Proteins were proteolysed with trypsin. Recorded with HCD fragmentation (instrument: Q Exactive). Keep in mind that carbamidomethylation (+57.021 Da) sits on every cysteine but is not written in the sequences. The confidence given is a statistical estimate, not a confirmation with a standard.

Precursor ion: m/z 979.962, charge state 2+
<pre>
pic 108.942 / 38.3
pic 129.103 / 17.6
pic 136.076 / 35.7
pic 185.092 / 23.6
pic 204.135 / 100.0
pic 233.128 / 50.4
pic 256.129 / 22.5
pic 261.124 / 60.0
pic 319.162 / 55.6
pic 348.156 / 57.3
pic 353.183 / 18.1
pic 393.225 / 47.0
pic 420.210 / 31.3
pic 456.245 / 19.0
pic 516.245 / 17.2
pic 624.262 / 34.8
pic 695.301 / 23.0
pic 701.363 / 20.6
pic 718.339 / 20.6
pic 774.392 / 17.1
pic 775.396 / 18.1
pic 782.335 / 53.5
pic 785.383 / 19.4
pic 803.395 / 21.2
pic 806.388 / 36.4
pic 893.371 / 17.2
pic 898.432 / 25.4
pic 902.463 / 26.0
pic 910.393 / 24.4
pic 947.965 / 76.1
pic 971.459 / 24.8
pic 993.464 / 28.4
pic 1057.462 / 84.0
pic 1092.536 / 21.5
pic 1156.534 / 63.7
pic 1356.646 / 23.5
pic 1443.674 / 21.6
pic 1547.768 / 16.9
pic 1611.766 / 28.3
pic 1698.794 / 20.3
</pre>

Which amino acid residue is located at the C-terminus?
Lysine (K).

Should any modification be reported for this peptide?
Yes. Modification(s): oxidation on M15 and deamidation on N17.

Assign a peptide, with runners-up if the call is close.
YPSPASSIVFQSAGM[Oxidation]TN[Deamidated]GK
How sure: firm, 99%
Lower-ranked matches: none

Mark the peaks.
129.10 y1-H2O, 136.08 Imm-Y, 185.09 int PS, 204.14 y2, 233.13 a2, 256.13 int SPA, 261.12 b2, 319.16 y3, 348.16 b3, 353.18 int PSPA, 420.21 y4, 456.25 int PASSI, 516.25 b5, 624.26 y6, 695.30 y7, 718.34 y8-CH4SO, 774.39 y16-CH4SO²⁺, 775.40 a8, 782.34 y8, 785.38 b8-H2O, 803.40 b8, 806.39 y16²⁺, 893.37 y9-NH3, 898.43 y18²⁺, 902.46 b9, 910.39 y9, 947.97 prec-CH4SO²⁺, 993.46 y10-CH4SO, 1057.46 y10, 1092.54 y11-CH4SO, 1156.53 y11, 1356.65 y13, 1443.67 y14, 1547.77 y16-CH4SO, 1611.77 y16, 1698.79 y17

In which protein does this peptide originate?
Guanine nucleotide-binding protein-like 3 (GNL3, F1NLK0, Gallus gallus), residues 449 to 467.

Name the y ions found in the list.
y2, y3, y4, y6, y7, y8, y9, y10, y11, y13, y14, y16, y17 and y18.